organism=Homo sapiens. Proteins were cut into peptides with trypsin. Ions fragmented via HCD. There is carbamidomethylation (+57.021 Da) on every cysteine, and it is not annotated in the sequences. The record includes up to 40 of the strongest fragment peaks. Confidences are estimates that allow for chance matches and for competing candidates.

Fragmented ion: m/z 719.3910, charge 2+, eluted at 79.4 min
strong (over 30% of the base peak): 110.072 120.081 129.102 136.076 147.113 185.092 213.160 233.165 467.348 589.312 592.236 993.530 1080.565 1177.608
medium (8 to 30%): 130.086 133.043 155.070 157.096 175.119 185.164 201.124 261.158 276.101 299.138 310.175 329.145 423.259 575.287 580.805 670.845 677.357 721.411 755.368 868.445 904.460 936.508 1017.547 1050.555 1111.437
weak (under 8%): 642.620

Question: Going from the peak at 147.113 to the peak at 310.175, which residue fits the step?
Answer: A residue mass of 163.063, that of tyrosine (Y), matches the observed gap of 163.062.

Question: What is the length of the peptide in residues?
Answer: Residues: 13.

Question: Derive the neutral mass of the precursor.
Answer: 1436.767 Da, found by subtracting 1.00728 from the m/z and multiplying the difference by 2.

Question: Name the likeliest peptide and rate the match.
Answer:
* LFPSGSQQAVLYK	confident

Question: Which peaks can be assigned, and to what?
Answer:
589.312	y_11^2
136.076	immonium Y
120.081	immonium F
129.102	y_1-H2O
1080.565	y_10
233.165	a_2
147.113	y_1
213.160	internal VL
993.530	y_9
185.092	internal PS
1177.608	y_11
310.175	y_2
185.164	internal VL-CO
423.259	y_3
936.508	y_8
721.411	y_6
157.096	internal PS-CO
261.158	b_2
130.086	y_1-NH3
580.805	y_11-NH3^2
329.145	internal PSGS

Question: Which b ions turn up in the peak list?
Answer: b2.

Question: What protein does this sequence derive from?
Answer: Protein disulfide-isomerase-like protein of the testis (PDILT, Q8N807), residues 465 to 477.

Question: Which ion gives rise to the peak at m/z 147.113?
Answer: The ion y_1 accounts for m/z 147.113: the last residue (K), charge 1+.